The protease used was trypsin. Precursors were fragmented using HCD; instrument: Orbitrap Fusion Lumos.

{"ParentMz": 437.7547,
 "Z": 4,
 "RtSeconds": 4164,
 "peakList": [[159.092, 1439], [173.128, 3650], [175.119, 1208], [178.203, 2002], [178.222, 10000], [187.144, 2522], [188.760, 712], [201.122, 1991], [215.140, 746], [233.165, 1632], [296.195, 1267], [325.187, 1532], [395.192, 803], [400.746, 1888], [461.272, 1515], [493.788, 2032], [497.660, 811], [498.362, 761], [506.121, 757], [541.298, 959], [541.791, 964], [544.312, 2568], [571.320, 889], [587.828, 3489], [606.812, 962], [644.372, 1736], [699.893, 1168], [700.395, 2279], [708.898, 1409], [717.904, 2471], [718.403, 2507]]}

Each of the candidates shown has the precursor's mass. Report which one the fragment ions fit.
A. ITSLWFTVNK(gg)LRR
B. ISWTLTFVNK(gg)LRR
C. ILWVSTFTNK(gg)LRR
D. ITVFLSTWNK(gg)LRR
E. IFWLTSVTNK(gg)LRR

Candidate D, ITVFLSTWNK(gg)LRR.

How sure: 0.99
Matched peaks:
159.092: imm(W)
173.128: int TV-CO
175.119: y1
187.144: a2
201.122: int TV
215.140: b2
296.195: b3-H2O
400.746: y5(2+)
461.272: b4
493.788: y6(2+)
544.312: y7(2+)
587.828: y8(2+)
644.372: y9(2+)
700.395: b11-H2O(2+)
708.898: y10-H2O(2+)
717.904: y10(2+)
718.403: y10(2+) 13C